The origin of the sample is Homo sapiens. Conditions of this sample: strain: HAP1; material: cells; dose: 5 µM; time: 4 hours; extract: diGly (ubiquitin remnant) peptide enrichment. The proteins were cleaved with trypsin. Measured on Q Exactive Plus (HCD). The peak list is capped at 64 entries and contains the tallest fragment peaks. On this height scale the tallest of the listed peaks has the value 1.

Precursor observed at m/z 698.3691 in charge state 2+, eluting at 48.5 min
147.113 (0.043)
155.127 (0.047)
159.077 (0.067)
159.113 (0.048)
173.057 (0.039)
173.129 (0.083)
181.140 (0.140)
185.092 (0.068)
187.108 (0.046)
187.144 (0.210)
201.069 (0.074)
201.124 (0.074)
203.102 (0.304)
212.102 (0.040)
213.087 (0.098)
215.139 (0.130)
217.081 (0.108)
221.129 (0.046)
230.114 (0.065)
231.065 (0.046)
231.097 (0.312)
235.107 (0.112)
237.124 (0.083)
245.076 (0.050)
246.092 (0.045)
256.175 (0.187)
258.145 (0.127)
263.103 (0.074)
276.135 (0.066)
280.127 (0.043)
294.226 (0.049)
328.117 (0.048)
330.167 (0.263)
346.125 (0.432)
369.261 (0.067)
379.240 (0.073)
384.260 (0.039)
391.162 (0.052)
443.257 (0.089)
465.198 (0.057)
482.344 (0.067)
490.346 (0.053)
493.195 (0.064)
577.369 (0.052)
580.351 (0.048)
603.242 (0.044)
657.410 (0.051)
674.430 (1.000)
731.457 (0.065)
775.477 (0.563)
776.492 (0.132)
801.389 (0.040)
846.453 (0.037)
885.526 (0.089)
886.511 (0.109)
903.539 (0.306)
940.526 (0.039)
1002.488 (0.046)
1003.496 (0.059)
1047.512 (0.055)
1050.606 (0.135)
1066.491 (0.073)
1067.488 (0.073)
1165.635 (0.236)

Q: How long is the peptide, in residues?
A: 12 residues.

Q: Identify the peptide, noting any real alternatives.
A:
#1 TEDFQTPSPVLR(+6) [99%]

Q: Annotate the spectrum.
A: y1 = 181.140, y2 = 294.226, y4 = 490.346, y6 = 674.430, y7 = 775.477, y8 = 903.539, y9 = 1050.606, y10 = 1165.635, b2 = 231.097, b3 = 346.125, b4 = 493.195, y6-NH3 = 657.410, y7-H2O^2+ = 379.240, y8-H2O = 885.526, y8-NH3 = 886.511, b2-H2O = 213.087, b3-H2O = 328.117, b5-H2O = 603.242, a2 = 203.102, a4 = 465.198, internal PS = 185.092, internal QT-H2O = 212.102, internal ED-CO = 217.081, internal QT = 230.114, internal DF-CO = 235.107, internal ED = 245.076, internal DF = 263.103, internal FQ = 276.135, internal DFQ = 391.162

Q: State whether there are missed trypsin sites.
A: None present.